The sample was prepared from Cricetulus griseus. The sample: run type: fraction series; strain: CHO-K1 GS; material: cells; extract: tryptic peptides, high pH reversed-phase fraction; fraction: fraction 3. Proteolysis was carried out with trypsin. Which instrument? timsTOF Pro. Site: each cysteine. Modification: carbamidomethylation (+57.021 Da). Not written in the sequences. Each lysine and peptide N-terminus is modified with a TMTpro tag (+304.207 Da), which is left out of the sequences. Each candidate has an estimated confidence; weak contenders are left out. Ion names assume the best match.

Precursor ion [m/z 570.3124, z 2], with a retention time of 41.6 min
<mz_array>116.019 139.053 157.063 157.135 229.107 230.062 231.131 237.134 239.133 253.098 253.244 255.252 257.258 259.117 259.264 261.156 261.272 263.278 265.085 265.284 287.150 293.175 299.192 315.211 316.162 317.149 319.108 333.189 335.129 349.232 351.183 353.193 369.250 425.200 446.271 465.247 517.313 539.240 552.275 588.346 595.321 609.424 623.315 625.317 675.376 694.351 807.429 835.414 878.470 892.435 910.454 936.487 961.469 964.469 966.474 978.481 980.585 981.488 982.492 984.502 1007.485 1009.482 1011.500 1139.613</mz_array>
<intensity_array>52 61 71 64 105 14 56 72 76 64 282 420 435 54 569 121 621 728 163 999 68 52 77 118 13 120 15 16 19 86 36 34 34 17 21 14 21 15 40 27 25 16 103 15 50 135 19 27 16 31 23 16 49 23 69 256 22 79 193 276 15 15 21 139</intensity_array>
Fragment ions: 333.189: y3; 446.271: y4; 517.313: y5; 588.346: y6; 675.376: y7; 465.247: b1; 552.275: b2; 623.315: b3; 694.351: b4; 807.429: b5; 878.470: b6; 316.162: y3-NH3; 595.321: a3; 1139.613: parent
Interpretation: CSAALASR (fairly confident)
PTMs: only the fixed ones | Elemental formula: C40[13C]7H83N13[15N]2O15S | Precursor error: +1.2 ppm | Share of listed intensity explained: 9% | Protein match: vitamin-K-epoxide reductase (warfarin-sensitive) (Vkorc1l1, A0A9J7JH08)